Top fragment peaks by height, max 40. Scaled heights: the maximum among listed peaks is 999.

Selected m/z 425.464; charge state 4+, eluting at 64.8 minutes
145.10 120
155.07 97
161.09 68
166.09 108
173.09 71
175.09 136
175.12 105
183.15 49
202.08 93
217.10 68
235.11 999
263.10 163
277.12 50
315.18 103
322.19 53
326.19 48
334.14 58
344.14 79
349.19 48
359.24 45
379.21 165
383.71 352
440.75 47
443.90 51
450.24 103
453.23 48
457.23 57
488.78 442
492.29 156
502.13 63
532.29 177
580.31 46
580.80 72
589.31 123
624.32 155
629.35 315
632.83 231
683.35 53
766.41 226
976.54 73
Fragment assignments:
mz,ion
235.11,a2
488.78,y8(2+)
383.71,y6(2+)
629.35,y5
632.83,y11(2+)
766.41,y6
532.29,y9(2+)
379.21,y3
263.10,b2
492.29,y4
624.32,y11-NH3(2+)
589.31,y10(2+)
145.10,internal-AT-CO
175.12,y1
315.18,y5(2+)
202.08,internal-SN
976.54,y8
580.80,y10-NH3(2+)
173.09,internal-AT
334.14,b3
683.35,y12(2+)
322.19,y2
326.19,y8(3+)
580.31,y10-H2O(2+)
ID: DFATSNSPLHHLGFR (confidence 0.99)
PTMs: none | Formula: C76H111N23O22 | Calculated monoisotopic mass: 1697.8274 Da | Matched intensity: 80% | Bond coverage: 12 of 14 | Measured neutral mass: 1697.827 Da

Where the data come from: This one is from Arabidopsis thaliana. The protease used was trypsin.